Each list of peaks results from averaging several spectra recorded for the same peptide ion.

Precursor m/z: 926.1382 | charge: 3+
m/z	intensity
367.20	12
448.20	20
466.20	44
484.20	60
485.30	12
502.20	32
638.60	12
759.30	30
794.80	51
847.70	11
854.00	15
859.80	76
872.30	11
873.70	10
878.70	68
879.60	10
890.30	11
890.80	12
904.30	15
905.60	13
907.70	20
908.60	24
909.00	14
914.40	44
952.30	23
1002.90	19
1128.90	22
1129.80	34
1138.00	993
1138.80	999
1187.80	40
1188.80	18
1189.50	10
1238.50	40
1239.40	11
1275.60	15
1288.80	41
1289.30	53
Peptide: SITTVPSSTFPAPSKPSATSATQELDR
Estimated confidence: 0.90
Chemical formula: C119H194N32O44; Calculated monoisotopic mass: 2775.3927 Da; Backbone bonds with an ion: 6 of 26; Protein's organism: Rattus norvegicus; Stretches of unproven order: S1-I2, T4-V5, P6-T9, P11-A12, P13-R27
Annotation:
794.80  y15^2
878.70  y17^2
952.30  y18^2
1138.00  y22^2
759.30  y22^3
1238.50  y24^2
1288.80  y25^2
502.20  b5
484.20  b5-H2O
485.30  b5-H2O 13C

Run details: Sample origin: Rattus norvegicus. These are CID spectra. Fragment tolerance: 0.5 m/z.